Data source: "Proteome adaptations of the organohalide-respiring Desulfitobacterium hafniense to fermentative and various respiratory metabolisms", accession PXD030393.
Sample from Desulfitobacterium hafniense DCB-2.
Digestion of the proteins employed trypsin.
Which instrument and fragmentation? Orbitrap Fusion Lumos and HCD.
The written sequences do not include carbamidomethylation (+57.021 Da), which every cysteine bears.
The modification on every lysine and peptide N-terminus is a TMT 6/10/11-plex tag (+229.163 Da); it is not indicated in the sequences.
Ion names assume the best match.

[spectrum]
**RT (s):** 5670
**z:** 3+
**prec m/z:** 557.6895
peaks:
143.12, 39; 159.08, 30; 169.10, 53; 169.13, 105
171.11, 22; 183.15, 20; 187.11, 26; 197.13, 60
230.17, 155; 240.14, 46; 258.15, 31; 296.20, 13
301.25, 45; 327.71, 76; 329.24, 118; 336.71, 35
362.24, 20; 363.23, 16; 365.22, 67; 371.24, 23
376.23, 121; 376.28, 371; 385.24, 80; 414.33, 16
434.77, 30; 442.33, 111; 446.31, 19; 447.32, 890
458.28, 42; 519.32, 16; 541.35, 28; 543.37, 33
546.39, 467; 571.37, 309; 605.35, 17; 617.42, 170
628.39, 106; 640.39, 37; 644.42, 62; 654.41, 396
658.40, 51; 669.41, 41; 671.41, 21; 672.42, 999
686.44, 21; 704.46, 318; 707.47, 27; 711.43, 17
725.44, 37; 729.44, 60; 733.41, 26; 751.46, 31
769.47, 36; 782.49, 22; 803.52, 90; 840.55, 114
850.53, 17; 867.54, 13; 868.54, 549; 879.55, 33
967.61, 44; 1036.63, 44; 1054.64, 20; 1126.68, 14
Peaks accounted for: y1+ (376.28), y2+ (447.32), y3+ (546.39), y4+ (617.42), y5+ (704.46), y6+ (803.52), b1+ (329.24), b2+ (442.33), b3+ (571.37), b4+ (672.42), b5+ (769.47), b6+ (868.54), b7+ (967.61), b8+ (1054.64), y5-H2O+ (686.44), b4-H2O+ (654.41), b5-H2O+ (751.46), b6-H2O+ (850.53), b8-H2O+ (1036.63), a1+ (301.25), a2+ (414.33), a3+ (543.37), a4+ (644.42), a6+ (840.55), int AV-CO (143.12), int SA (159.08), int VS-H2O (169.10), int PV-CO (169.13), int AV (171.11), int VS (187.11), int PV (197.13), int VSA-H2O (240.14), int VSA (258.15), int PVV (296.20), intact tag (230.17)
Sequence: VIETPVVSAVAK
Posterior probability: 99%
PTMs: only the fixed ones
Explained intensity: 84%
Bond coverage: 11 of 11
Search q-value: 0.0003
From protein: Flotillin-like protein FloA (floA, B8FYJ9)
Precursor neutral mass: 1670.047 Da
Likely co-fragmented peptide: VEVTAPLQGM[Oxidation]ILR (3+), giving b2+ (458.28), y5+ (605.35), b4+ (658.40), b5+ (729.44), y6+ (733.41)